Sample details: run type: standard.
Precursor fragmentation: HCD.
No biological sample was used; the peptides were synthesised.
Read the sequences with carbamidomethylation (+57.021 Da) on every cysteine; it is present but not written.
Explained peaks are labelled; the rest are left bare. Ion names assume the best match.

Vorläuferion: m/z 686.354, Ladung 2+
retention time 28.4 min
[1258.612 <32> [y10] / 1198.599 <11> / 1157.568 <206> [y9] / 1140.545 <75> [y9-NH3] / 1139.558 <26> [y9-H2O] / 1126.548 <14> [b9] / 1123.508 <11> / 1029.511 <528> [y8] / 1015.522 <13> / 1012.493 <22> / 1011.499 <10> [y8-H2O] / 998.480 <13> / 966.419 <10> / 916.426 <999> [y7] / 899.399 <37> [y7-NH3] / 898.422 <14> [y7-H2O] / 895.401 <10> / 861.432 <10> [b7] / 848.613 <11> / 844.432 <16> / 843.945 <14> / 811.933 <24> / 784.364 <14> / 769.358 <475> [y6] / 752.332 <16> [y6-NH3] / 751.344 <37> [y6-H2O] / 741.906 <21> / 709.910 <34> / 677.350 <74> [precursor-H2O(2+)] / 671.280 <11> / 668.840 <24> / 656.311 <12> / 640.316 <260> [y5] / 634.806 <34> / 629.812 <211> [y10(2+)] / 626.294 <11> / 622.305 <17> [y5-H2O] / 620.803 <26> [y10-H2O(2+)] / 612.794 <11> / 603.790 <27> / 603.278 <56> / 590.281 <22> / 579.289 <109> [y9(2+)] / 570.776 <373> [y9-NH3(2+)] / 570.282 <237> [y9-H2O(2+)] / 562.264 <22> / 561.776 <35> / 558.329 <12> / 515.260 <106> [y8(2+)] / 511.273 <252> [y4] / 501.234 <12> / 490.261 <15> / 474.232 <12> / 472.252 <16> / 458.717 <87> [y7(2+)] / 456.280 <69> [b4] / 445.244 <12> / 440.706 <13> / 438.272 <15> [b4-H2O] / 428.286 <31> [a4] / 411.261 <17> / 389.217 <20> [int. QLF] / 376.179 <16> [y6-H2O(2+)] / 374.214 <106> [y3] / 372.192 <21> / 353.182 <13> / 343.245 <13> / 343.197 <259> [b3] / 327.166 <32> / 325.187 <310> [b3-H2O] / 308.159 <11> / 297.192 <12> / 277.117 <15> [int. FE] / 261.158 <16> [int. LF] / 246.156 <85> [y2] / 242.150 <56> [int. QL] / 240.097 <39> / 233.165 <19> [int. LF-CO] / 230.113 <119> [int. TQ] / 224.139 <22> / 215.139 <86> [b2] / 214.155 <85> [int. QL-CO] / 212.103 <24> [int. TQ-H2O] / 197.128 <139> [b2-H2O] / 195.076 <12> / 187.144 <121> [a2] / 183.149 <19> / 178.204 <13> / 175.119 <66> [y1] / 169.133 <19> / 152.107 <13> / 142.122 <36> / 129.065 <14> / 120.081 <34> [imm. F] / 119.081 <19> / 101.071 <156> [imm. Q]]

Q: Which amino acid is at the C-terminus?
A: Arginine (R).

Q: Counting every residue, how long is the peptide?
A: A total of 11 residues.

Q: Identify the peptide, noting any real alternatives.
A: LTQLFEEHQAR
Probability correct: 99%

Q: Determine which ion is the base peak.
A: The m/z 916.426 peak is y7, meaning the last 7 residues (FEEHQAR), charge 1+.

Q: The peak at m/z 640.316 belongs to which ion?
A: m/z 640.316 = y5; the last 5 residues (EHQAR), charge 1+.

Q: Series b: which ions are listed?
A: b2, b3, b4, b7 and b9.